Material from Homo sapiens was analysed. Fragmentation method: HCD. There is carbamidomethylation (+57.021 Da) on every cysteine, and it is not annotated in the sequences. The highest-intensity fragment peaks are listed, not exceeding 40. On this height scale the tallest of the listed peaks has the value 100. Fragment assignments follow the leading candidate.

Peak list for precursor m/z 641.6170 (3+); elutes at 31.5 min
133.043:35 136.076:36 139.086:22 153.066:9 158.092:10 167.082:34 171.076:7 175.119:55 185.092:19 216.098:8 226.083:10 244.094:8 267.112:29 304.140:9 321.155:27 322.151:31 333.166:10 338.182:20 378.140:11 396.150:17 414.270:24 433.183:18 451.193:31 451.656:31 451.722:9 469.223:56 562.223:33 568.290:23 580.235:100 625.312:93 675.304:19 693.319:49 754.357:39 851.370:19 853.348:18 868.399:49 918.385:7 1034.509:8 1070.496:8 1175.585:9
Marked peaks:
133.043  Imm-C(cam)
136.076  Imm-Y
158.092  y1-NH3+
167.082  b2-H2O+
175.119  y1+
185.092  b2+
216.098  int. TN
226.083  int. NE-H2O
244.094  int. NE
304.140  b3-H2O+
321.155  y2-NH3+
322.151  b3+
338.182  y2+
378.140  int. HEE-H2O
396.150  int. HEE
433.183  b4-H2O+
451.193  b4+
469.223  y3+
562.223  b5-H2O+
568.290  y4+
580.235  b5+
625.312  y5+
675.304  b6-H2O+
693.319  b6+
754.357  y6+
851.370  y7-NH3+
853.348  b7+
868.399  y7+
1070.496  y9+
Hits:
* (+42.01)-AAHEEICTTNEGVMYR | 99%
PTMs: acetylation on the N-terminus
Molecular formula: C79H123N23O29S2
Theoretical neutral mass: 1921.8298 Da
Error: -0.4 ppm
Protein's organism: Homo sapiens